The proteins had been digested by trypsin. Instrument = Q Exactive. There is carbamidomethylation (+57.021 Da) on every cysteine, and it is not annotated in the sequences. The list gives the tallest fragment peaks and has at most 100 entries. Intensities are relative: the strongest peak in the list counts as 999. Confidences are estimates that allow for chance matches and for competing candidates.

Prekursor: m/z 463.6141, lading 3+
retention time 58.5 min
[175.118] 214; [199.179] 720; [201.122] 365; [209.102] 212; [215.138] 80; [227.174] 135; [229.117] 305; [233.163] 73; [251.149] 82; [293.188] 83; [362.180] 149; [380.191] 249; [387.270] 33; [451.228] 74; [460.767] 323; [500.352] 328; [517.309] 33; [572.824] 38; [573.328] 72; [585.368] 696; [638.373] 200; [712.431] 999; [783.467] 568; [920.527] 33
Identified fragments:
- y1 +R, 175.118
- y3 +IV, 387.270
- y4 +I, 500.352
- y6 +PD, 712.431
- y7 +A, 783.467
- y8 +H, 920.527
- y8^2, 460.767
- y9^2 +L, 517.309
- y11^2 +LE, 638.373
- b2 +LL, 227.174
- y10-H2O^2, 572.824
- a2, 199.179
- int(DI-CO), 201.122
- int(HA), 209.102
- int(DI), 229.117
- int(LH), 251.149
- int(ELH-H2O), 362.180
- int(ELH), 380.191
- int(ELHA), 451.228
Proposed sequence: LLELHAPDIIVR
Reliability: almost certain
PTMs: none
Molecular formula: C64H109N17O17
Theoretical neutral mass: 1387.8187 Da
Mass error: +1.2 ppm
Intensity explained: 83%
Measured neutral mass: 1387.820 Da
Order not fixed by the main ion series: P7-D8, I10-V11